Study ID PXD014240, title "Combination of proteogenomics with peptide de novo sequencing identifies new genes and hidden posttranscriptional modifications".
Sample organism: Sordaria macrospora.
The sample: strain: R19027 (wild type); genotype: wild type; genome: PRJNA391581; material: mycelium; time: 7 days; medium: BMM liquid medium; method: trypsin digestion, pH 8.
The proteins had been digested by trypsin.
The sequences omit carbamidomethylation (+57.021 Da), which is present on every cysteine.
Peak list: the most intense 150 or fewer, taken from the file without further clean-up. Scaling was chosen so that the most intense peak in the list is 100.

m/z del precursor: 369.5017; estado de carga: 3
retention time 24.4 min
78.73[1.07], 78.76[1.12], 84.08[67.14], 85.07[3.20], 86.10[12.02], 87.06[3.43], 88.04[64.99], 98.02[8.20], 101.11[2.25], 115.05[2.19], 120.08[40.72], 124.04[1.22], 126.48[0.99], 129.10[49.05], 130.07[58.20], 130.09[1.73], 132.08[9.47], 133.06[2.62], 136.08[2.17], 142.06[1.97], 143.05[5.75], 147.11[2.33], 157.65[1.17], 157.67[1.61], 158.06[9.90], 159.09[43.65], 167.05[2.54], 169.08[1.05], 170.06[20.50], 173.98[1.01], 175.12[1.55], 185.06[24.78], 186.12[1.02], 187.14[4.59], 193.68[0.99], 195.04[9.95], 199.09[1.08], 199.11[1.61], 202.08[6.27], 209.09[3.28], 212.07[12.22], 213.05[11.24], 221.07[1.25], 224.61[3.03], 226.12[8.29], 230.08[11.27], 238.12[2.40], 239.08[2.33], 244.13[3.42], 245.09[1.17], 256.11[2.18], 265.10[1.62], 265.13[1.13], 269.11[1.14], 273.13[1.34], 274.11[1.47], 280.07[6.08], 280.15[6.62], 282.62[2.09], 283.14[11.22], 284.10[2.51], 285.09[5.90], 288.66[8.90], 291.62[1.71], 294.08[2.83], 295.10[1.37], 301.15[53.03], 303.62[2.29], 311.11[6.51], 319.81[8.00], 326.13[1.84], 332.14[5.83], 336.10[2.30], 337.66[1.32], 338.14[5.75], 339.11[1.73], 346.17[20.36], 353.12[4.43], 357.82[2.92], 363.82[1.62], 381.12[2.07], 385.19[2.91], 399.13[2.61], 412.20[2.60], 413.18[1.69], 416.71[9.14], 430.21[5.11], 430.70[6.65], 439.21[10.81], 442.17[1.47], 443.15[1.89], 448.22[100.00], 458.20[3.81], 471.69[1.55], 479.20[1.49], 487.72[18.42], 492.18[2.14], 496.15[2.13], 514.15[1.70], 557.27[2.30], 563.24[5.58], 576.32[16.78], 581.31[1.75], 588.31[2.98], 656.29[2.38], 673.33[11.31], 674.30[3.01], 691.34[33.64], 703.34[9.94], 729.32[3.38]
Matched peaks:
m/z 84.08: immonium K-17
m/z 87.06: immonium N
m/z 88.04: a1
m/z 101.11: immonium K
m/z 120.08: immonium F
m/z 129.10: y1-18
m/z 130.09: y1-17
m/z 147.11: y1
m/z 159.09: immonium W
m/z 186.12: y2-18
m/z 202.08: a2
m/z 212.07: b2-18
m/z 213.05: b2-17
m/z 224.61: y4^2+
m/z 230.08: b2
m/z 244.13: DK internal
m/z 245.09: FN[Ammonia-loss] internal
m/z 280.15: y5-17^2+
m/z 283.14: y3-18
m/z 288.66: y5^2+
m/z 301.15: y3
m/z 337.66: y6-17^2+
m/z 346.17: y6^2+
m/z 363.82: prec-17^3+
m/z 399.13: b3-17
m/z 430.21: y7-18^2+
m/z 430.70: y7-17^2+
m/z 439.21: y7^2+
m/z 448.22: y4
m/z 471.69: b8-18^2+
m/z 487.72: y8-17^2+
m/z 576.32: y5
m/z 673.33: y6-18
m/z 691.34: y6
Proposed peptides:
- DNWDKFN[Ammonia-loss]GK [0.70]
Observed mass: 1105.483 Da